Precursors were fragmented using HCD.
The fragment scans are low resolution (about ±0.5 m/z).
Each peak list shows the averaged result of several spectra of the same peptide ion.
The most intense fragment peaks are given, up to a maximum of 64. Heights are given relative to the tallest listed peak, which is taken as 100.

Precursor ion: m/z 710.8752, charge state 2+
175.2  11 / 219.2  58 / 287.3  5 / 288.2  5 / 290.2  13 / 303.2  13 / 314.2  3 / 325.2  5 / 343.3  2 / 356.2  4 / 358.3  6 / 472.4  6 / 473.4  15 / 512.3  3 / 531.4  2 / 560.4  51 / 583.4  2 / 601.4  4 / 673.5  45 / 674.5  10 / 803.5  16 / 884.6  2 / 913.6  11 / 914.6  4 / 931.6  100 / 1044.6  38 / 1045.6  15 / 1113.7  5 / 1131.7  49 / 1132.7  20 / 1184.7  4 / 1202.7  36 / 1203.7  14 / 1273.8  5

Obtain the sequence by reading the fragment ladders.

The neutral mass calculated from the precursor m/z 710.8752 and charge 2+ is 1419.736 Da.

From the C-terminus, the y series, with water plus one proton (19.018) as its origin:
y1 175.2: +156.2 = R
y? 303.2: +128.0 = a gap, perhaps K/Q, or A + G
y? 473.4: +170.2 = a gap, perhaps A + V, or G + L/I
y? 560.4: +87.0 = S
y? 673.5: +113.1 = L/I
y? 931.6: +258.1 = possibly E + E
y? 1044.6: +113.0 = L/I
y? 1131.7: +87.1 = S
y? 1202.7: +71.0 = A
y? 1273.8: +71.1 = A
Final y -> MH+: 146.9 = F

Reading the b ions from the N-terminus, with a proton (1.007) as the start:
b2 219.2: +218.2 = a gap, perhaps A + F, or A + M(+15.99), or C + D, or M + S
b3 290.2: +71.0 = A

These singly charged ions give only part of the sequence: FAASL<258.1>LS<170.2><128.0>R. Read L as L or I.

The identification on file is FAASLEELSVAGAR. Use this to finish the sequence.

258.1: EE, 258.085 by calculation
170.2: VA, 170.106 by calculation
128.0: GA, 128.059 by calculation
Total: 1419.736 Da calculated, 1419.736 Da from the precursor.

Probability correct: 0.99
Interpreted peaks:
| m/z | ion |
|---|---|
| 931.6 | y9 |
| 219.2 | b2 |
| 560.4 | y6 |
| 1131.7 | y11 |
| 673.5 | y7 |
| 1044.6 | y10 |
| 1202.7 | y12 |
| 1132.7 | y11 13C |
| 473.4 | y5 |
| 1045.6 | y10 13C |
| 1203.7 | y12 13C |
| 303.2 | y3 |
| 290.2 | b3 |
| 913.6 | y9-18 |
| 175.2 | y1 |
| 674.5 | y7 13C |
| 472.4 | b5-18 |
| 1113.7 | y11-18 |
| 1273.8 | y13 |
| 601.4 | b6-18 |
| 356.2 | y4-18 |
| 1184.7 | y12-18 |